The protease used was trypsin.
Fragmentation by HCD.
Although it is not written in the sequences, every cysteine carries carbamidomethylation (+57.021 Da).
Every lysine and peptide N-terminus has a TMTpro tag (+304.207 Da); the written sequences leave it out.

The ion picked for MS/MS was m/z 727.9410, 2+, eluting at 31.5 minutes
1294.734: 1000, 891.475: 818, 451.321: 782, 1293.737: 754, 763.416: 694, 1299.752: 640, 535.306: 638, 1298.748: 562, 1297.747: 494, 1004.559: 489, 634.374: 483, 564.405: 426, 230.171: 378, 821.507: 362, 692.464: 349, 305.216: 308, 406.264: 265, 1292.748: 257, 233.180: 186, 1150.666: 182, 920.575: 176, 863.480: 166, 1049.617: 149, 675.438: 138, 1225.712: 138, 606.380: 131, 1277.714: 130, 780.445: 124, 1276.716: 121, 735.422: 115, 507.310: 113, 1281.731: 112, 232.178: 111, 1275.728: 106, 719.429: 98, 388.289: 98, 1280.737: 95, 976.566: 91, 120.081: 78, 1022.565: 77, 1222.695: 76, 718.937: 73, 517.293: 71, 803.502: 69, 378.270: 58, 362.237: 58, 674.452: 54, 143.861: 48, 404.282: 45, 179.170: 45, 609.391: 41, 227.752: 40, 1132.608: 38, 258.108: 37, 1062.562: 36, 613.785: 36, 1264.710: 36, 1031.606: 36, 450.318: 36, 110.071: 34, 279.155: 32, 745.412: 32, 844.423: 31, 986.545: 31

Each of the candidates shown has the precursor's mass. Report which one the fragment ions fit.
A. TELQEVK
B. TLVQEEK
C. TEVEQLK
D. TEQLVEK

(C)

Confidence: very high, 99%
Annotation: internal-EQ = 258.108, whole tag = 305.216, a1 = 378.270, b1 = 406.264, y1 = 451.321, a2 = 507.310, b2-H2O = 517.293, b2 = 535.306, y2 = 564.405, a3 = 606.380, b3 = 634.374, y3-H2O = 674.452, y3-NH3 = 675.438, y3 = 692.464, prec-H2O^2+ = 718.937, prec-NH3^2+ = 719.429, a4 = 735.422, b4-H2O = 745.412, b4 = 763.416, y4-H2O = 803.502, y4 = 821.507, a5 = 863.480, b5 = 891.475, y5 = 920.575, a6 = 976.566, b6-H2O = 986.545, b6 = 1004.559, y6-H2O = 1031.606, y6 = 1049.617